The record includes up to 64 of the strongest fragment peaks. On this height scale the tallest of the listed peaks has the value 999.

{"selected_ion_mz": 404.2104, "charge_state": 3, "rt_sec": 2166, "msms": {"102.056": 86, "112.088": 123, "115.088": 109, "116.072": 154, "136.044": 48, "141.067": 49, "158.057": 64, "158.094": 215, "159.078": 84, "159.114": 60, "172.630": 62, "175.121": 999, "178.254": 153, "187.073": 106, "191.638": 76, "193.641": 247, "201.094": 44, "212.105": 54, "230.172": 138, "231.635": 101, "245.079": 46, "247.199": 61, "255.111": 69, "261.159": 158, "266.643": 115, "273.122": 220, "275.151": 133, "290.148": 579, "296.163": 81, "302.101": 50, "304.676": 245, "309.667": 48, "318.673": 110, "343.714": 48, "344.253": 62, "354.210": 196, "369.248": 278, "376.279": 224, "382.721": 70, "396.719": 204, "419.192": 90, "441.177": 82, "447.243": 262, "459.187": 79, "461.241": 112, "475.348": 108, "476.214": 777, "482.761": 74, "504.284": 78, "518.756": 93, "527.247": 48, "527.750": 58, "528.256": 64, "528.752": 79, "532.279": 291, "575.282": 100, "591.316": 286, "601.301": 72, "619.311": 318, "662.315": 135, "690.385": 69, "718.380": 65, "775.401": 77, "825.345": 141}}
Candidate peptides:
#1 (tmt)-RM(diox)SVGEDR, probability 0.90
Molecular formula: C44[13C]4H84N15[15N]O18S
Calculated monoisotopic mass: 1209.5975 Da
Explained intensity: 60%
Taxon: Desulfitobacterium hafniense
Precursor neutral mass: 1209.609 Da
Ion assignments: y1 at 175.121 | y2 at 290.148 | y3 at 419.192 | y4 at 476.214 | y5 at 575.282 | y6 at 662.315 | y7 at 825.345 | b1++ at 193.641 | b3++ at 318.673 | b5++ at 396.719 | b6++ at 461.241 | b7++ at 518.756 | y1-NH3 at 158.094 | y2-NH3 at 273.122 | y3-H2O++ at 201.094 | y4-NH3 at 459.187 | b2-NH3 at 532.279 | b2-NH3++ at 266.643 | b3-NH3 at 619.311 | b3-H2O++ at 309.667 | b4-NH3 at 718.380 | b5-NH3 at 775.401 | int GE-CO at 159.078 | int GE at 187.073 | int ED at 245.079 | int GED at 302.101 | imm(E) at 102.056 | imm(R-NH3) at 112.088 | intact tag at 230.172

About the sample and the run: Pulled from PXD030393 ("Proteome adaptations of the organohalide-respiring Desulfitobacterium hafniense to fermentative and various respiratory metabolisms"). This sample is of Desulfitobacterium hafniense DCB-2 origin. Experimental condition: strain: DCB-2; material: cells; extract: OFF-Gel peptide fraction; fraction: 07. Protein cleavage by trypsin. Fragmentation: HCD; instrument: Orbitrap Fusion Lumos.